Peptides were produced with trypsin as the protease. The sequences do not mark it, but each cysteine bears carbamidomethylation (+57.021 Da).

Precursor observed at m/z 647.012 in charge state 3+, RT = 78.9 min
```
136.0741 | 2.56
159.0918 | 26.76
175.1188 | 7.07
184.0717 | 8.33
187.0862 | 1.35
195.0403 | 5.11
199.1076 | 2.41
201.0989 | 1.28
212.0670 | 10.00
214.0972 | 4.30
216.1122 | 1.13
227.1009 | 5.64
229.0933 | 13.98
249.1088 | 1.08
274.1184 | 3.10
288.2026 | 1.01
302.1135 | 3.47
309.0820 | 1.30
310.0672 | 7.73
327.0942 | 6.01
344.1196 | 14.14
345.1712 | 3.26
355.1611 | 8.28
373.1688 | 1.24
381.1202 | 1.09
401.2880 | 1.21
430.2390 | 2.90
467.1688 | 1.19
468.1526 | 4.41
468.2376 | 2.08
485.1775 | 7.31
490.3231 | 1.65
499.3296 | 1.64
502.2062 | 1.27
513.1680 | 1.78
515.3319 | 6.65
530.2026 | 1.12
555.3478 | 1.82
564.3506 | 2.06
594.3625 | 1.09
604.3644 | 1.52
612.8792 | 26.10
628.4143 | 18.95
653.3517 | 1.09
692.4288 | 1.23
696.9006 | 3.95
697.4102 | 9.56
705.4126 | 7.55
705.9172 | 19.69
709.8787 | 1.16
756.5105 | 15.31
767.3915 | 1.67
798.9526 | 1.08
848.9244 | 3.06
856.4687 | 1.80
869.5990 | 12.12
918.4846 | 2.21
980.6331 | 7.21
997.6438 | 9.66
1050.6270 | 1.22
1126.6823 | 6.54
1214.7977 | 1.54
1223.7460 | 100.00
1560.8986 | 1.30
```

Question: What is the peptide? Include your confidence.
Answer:
- NNDWWPEQLKLNILR - 0.99

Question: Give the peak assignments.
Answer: 159.09 -> imm. W | 175.12 -> y1 | 199.11 -> int PE-28 | 201.10 -> a2 | 212.07 -> b2-17 | 227.10 -> int PE | 229.09 -> b2 | 274.12 -> int DW-28 | 288.20 -> y2 | 302.11 -> int DW | 327.09 -> b3-17 | 344.12 -> b3 | 345.17 -> int WW-28 | 355.16 -> int PEQ | 373.17 -> int WW | 401.29 -> y3 | 499.33 -> y8^2+ | 502.21 -> a4 | 513.17 -> b4-17 | 515.33 -> y4 | 530.20 -> b4 | 628.41 -> y5 | 696.90 -> y11-17^2+ | 705.41 -> y11^2+ | 756.51 -> y6 | 869.60 -> y7 | 980.63 -> y8-17 | 997.64 -> y8 | 1126.68 -> y9 | 1223.75 -> y10

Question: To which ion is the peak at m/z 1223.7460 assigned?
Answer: It is y10 at m/z 1223.7460: the last 10 residues (PEQLKLNILR), charge 1+.

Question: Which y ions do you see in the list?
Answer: y1, y2, y3, y4, y5, y6, y7, y8, y9, y10 and y11.

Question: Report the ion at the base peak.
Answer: The peak at m/z 1223.7460 is y10: the last 10 residues (PEQLKLNILR), charge 1+.

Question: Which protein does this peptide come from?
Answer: Catalase-peroxidase (katG, A0A8S8ZXI8), residues 18 to 32.